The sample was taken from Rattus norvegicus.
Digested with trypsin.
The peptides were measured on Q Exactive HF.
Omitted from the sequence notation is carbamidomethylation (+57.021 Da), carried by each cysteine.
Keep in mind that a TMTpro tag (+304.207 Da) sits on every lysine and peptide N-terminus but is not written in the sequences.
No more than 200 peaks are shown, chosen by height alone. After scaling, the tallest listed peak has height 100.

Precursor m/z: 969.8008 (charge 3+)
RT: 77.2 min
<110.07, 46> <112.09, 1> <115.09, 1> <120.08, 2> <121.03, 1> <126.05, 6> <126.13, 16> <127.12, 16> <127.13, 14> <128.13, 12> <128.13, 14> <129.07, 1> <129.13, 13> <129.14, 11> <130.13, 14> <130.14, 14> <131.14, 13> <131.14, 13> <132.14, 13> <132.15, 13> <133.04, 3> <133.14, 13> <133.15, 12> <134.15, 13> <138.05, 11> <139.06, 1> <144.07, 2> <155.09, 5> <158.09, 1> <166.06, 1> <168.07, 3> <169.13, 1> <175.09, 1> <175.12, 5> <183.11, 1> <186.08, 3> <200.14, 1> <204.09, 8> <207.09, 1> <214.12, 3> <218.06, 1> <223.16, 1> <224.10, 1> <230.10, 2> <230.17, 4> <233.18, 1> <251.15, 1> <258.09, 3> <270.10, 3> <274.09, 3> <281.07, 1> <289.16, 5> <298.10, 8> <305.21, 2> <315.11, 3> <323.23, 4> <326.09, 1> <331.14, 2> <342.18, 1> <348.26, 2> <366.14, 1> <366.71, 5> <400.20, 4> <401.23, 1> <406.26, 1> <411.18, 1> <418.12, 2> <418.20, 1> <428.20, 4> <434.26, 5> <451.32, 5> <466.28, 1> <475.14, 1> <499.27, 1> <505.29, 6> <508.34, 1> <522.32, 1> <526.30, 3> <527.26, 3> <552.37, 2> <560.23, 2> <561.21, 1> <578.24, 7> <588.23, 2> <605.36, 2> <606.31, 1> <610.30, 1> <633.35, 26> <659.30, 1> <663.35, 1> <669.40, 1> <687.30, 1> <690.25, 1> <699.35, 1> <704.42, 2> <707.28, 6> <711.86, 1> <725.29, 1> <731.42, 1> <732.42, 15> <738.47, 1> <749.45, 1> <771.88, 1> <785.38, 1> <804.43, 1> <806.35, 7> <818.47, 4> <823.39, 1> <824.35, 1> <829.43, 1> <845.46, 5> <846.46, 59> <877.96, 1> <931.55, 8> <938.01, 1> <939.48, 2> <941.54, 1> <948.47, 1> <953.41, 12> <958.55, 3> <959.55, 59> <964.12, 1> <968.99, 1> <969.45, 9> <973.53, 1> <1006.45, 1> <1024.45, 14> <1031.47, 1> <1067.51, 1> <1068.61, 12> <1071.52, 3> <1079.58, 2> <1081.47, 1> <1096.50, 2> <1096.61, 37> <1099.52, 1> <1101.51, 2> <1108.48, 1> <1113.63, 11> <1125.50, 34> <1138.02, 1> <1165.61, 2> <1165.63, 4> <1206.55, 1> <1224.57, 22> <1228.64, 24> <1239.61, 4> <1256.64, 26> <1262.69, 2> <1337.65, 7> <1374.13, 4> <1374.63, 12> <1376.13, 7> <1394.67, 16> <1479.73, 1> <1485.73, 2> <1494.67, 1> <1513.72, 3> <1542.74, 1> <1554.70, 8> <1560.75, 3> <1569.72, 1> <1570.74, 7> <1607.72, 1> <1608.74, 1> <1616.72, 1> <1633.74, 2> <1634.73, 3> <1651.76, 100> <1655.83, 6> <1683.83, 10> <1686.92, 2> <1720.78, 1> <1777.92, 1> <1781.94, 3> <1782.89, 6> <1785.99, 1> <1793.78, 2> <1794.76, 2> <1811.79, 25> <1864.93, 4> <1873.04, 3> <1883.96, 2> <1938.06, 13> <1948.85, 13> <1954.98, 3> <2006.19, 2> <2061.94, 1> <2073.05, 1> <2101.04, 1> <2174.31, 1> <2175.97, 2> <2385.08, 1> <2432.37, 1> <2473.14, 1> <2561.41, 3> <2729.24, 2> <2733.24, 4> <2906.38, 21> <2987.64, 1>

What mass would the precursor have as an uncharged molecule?
In daltons, 2906.381, from (m/z − 1.00728) × 3.

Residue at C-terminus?
R, arginine.

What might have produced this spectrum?
EAQVNIHCPCGLVTAFVECEGGR, secure, 99%

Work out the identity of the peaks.
y1 at 175.12; y3 at 289.16; y4 at 418.20; y5 at 578.24; y6 at 707.28; y7 at 806.35; y8 at 953.41; y9 at 1024.45; y10 at 1125.50; y11 at 1224.57; y12 at 1337.65; y13 at 1394.67; y14 at 1554.70; y15 at 1651.76; y16 at 1811.79; y17 at 1948.85; y18 at 2061.94; y18++ at 1031.47; y19 at 2175.97; y20++ at 1138.02; b1 at 434.26; b2 at 505.29; b3 at 633.35; b4 at 732.42; b5 at 846.46; b6 at 959.55; b7 at 1096.61; b8 at 1256.64; b10 at 1513.72; b11 at 1570.74; b12 at 1683.83; b13 at 1782.89; b14 at 1883.96; b15 at 1954.98; y1-NH3 at 158.09; y5-NH3 at 561.21; y6-NH3 at 690.25; y9-H2O at 1006.45; y10-NH3 at 1108.48; y11-H2O at 1206.55; y15-H2O at 1633.74; y15-NH3 at 1634.73; y16-H2O at 1793.78; y21-H2O at 2385.08; b5-NH3 at 829.43; b6-H2O at 941.54; b7-NH3 at 1079.58; b8-NH3 at 1239.61; a1 at 406.26; a3 at 605.36; a4 at 704.42; a5 at 818.47; a6 at 931.55; a7 at 1068.61; a8 at 1228.64; a10 at 1485.73; a11 at 1542.74; a12 at 1655.83; p-NH3+++ at 964.12; internal VN at 214.12; internal CG at 218.06; internal IH-CO at 223.16; internal CP-CO at 230.10; internal IH at 251.15; internal CP at 258.09; internal HC-CO at 270.10; internal HC at 298.10; internal PCG at 315.11; internal CGL at 331.14; internal QVN at 342.18; internal IHC at 411.18; internal CPC at 418.12; internal PCGL at 428.20; internal CPCG at 475.14; internal PCGLV at 527.26; immonium H at 110.07; immonium R-NH3 at 112.09; immonium F at 120.08; immonium C(cam) at 133.04; intact tag at 305.21; tag reporter at 126.13; tag reporter at 127.12; tag reporter at 127.13; tag reporter at 128.13; tag reporter at 128.13; tag reporter at 129.13; tag reporter at 129.14; tag reporter at 130.13; tag reporter at 130.14; tag reporter at 131.14; tag reporter at 131.14; tag reporter at 132.14; tag reporter at 132.15; tag reporter at 133.14; tag reporter at 133.15; tag reporter at 134.15

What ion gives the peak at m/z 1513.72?
m/z 1513.72 is labelled b10, which refers to the first 10 residues (EAQVNIHCPC), charge 1+.

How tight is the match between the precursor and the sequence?
The m/z calculates to 969.8005, so the error is +0.3 ppm.

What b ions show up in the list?
b1, b2, b3, b4, b5, b6, b7, b8, b10, b11, b12, b13, b14 and b15.